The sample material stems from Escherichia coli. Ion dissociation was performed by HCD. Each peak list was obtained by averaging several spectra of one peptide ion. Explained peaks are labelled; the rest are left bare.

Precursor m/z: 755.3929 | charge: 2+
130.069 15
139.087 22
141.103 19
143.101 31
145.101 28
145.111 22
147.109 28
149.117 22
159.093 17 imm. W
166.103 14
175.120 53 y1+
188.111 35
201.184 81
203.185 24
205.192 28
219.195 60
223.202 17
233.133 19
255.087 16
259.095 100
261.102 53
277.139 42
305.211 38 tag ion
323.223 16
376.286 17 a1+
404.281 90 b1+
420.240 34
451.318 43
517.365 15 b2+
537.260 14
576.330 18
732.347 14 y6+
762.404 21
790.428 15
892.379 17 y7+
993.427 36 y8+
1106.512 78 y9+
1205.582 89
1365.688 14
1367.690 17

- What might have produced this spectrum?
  {"[iTRAQ8plex]-VLTC[Carbamidomethyl]GQWGER": "99%"}

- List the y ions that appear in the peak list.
  y1, y6, y7, y8 and y9.

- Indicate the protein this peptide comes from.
  Bifunctional purine biosynthesis protein PurH (purH, P15639), residues 364 to 373.

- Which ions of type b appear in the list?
  b1 and b2.

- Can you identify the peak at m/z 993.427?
  The peak at m/z 993.427 belongs to y8+, i.e. the last 8 residues (TCGQWGER), charge 1+.